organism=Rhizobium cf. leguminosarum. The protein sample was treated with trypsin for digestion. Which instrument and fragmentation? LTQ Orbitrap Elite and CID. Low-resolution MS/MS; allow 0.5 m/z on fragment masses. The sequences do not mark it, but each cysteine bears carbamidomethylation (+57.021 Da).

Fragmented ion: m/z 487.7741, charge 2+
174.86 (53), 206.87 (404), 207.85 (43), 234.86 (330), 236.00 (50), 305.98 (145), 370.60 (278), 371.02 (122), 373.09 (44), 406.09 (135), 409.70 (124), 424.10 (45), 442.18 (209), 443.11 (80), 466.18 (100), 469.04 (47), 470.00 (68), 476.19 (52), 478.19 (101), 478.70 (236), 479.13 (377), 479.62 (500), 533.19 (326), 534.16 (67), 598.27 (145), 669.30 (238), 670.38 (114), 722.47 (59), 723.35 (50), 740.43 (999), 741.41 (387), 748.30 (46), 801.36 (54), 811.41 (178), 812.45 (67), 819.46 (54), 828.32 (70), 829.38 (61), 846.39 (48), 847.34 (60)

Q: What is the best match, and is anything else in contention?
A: YAAARPPTK
Match confidence: confident

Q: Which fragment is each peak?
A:
740.43: y7+
479.62: prec-NH3++
741.41: y7+ iso1
234.86: b2+
533.19: b5+
370.60: y7++
669.30: y6+
478.70: prec-H2O++
442.18: y4+
811.41: y8+
305.98: b3+
598.27: y5+
670.38: y6+ iso1
443.11: y4+ iso1
828.32: b8+
812.45: y8+ iso1
534.16: b5+ iso1
722.47: y7-H2O+
424.10: y4-H2O+